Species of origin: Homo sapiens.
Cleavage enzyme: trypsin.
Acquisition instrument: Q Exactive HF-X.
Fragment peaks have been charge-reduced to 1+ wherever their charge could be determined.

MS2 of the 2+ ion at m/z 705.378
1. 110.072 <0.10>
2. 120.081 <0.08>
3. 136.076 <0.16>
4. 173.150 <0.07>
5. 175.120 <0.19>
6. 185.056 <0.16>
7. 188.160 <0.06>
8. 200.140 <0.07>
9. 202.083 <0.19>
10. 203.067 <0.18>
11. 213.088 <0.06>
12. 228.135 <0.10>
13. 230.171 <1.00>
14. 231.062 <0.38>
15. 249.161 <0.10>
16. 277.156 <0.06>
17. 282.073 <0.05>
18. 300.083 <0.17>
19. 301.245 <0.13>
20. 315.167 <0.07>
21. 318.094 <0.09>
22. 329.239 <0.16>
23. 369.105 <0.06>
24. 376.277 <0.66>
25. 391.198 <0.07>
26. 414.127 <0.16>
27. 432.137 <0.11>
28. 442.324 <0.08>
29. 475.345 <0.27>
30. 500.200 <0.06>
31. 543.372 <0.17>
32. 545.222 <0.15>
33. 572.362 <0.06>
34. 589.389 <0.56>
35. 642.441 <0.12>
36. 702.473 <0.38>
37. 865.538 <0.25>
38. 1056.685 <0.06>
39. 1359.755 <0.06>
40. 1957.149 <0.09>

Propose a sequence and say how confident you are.
DDSNLYINVK[TMT6plex] (high, 99%)

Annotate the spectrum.
mz,ion
376.277,y1
475.345,y2
589.389,y3
702.473,y4
865.538,y5
231.062,b2
318.094,b3
432.137,b4
545.222,b5
572.362,y3-NH3
300.083,b3-H2O
414.127,b4-H2O
203.067,a2
200.140,int. NL-CO
202.083,int. SN
228.135,int. NL
249.161,int. LY-CO
277.156,int. LY
315.167,int. SNL
391.198,int. NLY
136.076,Imm-Y
230.171,tag ion

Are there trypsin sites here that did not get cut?
Missed sites: 0.

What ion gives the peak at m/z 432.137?
m/z 432.137 is due to b4, that is, the first 4 residues (DDSN), charge 1+.

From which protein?
C-1-tetrahydrofolate synthase, cytoplasmic (MTHFD1, P11586), residues 47 to 56.